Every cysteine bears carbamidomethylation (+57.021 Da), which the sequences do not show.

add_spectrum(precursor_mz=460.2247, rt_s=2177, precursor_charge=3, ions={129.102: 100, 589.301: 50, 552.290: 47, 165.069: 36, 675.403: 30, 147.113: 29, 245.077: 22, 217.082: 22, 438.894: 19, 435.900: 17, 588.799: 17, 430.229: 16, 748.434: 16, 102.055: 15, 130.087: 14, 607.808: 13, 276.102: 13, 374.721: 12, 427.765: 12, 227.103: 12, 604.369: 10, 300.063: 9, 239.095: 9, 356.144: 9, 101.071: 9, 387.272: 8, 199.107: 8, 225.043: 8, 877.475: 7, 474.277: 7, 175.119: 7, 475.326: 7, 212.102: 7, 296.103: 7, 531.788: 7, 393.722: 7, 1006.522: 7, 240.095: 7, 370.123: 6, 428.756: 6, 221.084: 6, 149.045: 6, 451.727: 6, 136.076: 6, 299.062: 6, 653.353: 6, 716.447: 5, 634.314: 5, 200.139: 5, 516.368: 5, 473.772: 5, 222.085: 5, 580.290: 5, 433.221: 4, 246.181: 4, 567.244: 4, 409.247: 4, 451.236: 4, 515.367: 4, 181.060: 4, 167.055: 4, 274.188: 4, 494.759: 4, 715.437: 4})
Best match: M[Oxidation]QPEEPNKYVK
Match confidence: 99%
Mods: oxidation on M1 | Intensity explained: 43% | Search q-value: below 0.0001 | Precursor neutral mass: 1377.652 Da | Residues whose order the peaks leave open: M1-Q2, P6-K8
Peak identities: {"y1": 147.113, "y2": 246.181, "y3": 409.247, "y6": 748.434, "y6++": 374.721, "y7": 877.475, "y8": 1006.522, "y9++": 552.290, "b2": 276.102, "b9++": 567.244, "y1-H2O": 129.102, "y1-NH3": 130.087, "y8-H2O++": 494.759, "y10-NH3++": 607.808, "b2-CH4SO": 212.102, "precursor-CH4SO+++": 438.894, "internal-PEE": 356.144, "Q immonium": 101.071, "E immonium": 102.055, "Y immonium": 136.076}

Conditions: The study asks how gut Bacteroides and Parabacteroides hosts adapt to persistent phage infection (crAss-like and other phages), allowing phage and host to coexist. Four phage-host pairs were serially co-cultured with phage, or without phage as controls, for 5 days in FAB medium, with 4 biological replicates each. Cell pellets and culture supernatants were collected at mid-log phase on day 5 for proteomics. The digest was prepared with trypsin. These are HCD spectra acquired on Orbitrap Exploris 480.